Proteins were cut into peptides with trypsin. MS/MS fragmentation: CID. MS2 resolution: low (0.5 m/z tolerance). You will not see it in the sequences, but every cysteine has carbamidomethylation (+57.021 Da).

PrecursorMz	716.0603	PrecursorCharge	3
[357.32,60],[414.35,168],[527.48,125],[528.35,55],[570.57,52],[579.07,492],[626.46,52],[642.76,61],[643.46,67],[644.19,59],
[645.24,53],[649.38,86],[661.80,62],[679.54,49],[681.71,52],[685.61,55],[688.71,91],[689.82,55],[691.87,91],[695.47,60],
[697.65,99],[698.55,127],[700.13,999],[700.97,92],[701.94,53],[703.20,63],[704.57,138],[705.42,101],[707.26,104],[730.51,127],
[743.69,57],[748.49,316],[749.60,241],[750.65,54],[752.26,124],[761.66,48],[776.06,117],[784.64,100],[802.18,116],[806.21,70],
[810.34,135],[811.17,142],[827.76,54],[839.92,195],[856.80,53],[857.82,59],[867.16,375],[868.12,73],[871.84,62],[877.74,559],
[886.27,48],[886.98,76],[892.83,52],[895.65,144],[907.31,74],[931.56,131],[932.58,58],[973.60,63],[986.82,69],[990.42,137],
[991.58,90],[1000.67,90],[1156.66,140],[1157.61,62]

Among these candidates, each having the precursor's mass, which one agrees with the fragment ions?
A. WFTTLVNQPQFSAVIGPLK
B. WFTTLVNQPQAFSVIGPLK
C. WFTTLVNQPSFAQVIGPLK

A - WFTTLVNQPQFSAVIGPLK. Matched b and y ions per candidate: 18 for A, 16 for B and 15 for C.

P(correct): 99%
Labelled peaks:
357.32,y3
414.35,y4
527.48,y5
528.35,y5 iso1
579.07,y11 2+
626.46,y6
649.38,b5
679.54,y7-H2O
697.65,y7
700.13,y13 2+
730.51,b6-H2O
748.49,b6
784.64,y8
806.21,y15 2+
810.34,b14 2+
856.80,y16 2+
867.16,b15 2+
895.65,b16 2+
907.31,y17 2+
931.56,y9
932.58,y9 iso1
973.60,b8-NH3
990.42,b8
991.58,b8 iso1
1000.67,b18 2+
1156.66,y11
1157.61,y11 iso1